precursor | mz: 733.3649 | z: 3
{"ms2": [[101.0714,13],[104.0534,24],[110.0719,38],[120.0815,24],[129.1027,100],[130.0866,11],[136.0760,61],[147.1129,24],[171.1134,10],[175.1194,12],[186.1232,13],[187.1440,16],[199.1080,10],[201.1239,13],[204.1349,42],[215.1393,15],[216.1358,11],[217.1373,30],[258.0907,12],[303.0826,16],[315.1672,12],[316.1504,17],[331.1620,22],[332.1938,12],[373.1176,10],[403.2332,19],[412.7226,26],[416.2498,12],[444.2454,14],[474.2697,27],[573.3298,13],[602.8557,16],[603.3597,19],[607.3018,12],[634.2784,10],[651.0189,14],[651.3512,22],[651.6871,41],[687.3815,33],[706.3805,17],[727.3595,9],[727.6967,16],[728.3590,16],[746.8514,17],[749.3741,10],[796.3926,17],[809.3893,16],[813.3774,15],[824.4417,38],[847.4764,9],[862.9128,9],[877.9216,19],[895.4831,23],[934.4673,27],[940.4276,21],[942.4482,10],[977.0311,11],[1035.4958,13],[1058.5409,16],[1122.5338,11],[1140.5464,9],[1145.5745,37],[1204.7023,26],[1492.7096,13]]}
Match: KSDIYVCMISYAHNVAAQGK (confidence 99%)
Calculated mass: 2197.0660 Da
Intensity explained: 71%
Backbone bonds with an ion: 19 of 19
Neutral mass: 2197.073 Da
Fragment matches: 101.0714 imm Q, 104.0534 imm M, 110.0719 imm H, 129.1027 y1-H2O, 130.0866 y1-NH3, 136.0760 imm Y, 147.1129 y1, 171.1134 int VA, 186.1232 y2-H2O, 199.1080 b2-NH3, 201.1239 int IS, 204.1349 y2, 216.1358 b2, 315.1672 y3-NH3, 316.1504 int SDI, 331.1620 b3, 332.1938 y3, 403.2332 y4, 412.7226 y8^2, 416.2498 a4, 444.2454 b4, 474.2697 y5, 687.3815 y7, 706.3805 b6, 727.3595 precursor-H2O^3, 727.6967 precursor-NH3^3, 746.8514 y14^2, 796.3926 y15^2, 809.3893 b7, 813.3774 b14^2, 824.4417 y8, 862.9128 b15^2, 877.9216 y16^2, 895.4831 y9, 934.4673 y17^2, 940.4276 b8, 1035.4958 y19^2, 1058.5409 y10, 1122.5338 b10-H2O, 1140.5464 b10, 1145.5745 y11, 1492.7096 y14

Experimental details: The analysed material came from Homo sapiens. Protease: trypsin. Recorded with HCD fragmentation (instrument: Q Exactive HF).